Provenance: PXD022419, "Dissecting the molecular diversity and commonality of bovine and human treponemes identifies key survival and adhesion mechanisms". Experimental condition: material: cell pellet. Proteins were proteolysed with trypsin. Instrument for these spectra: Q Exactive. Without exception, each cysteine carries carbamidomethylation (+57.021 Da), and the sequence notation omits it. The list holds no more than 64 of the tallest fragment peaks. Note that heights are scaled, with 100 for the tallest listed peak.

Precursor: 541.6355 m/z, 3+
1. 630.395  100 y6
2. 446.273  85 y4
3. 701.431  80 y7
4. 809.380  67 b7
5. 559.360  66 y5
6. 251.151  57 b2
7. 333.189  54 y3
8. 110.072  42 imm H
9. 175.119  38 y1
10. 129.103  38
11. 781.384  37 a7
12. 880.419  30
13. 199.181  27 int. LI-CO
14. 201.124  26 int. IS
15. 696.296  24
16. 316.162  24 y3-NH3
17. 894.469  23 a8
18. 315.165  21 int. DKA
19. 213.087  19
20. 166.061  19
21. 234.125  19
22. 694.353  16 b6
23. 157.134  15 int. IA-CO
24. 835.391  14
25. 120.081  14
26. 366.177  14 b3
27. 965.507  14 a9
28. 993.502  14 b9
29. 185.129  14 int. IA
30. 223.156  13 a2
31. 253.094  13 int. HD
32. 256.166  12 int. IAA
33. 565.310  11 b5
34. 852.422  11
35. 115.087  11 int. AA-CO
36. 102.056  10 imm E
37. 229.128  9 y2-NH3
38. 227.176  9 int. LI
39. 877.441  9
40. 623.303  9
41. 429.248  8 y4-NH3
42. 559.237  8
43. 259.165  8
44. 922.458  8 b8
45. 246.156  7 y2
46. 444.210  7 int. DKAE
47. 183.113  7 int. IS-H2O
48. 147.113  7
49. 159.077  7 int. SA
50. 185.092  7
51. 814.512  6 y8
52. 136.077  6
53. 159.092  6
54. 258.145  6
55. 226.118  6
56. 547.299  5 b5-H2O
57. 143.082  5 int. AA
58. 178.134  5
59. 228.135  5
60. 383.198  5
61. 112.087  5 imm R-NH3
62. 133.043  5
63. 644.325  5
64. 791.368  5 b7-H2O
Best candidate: LHDKAEDIAALISAR
Assignment confidence: 0.99
Modified residues: none | Elemental formula: C70H119N21O23 | Calculated monoisotopic mass: 1621.8788 Da | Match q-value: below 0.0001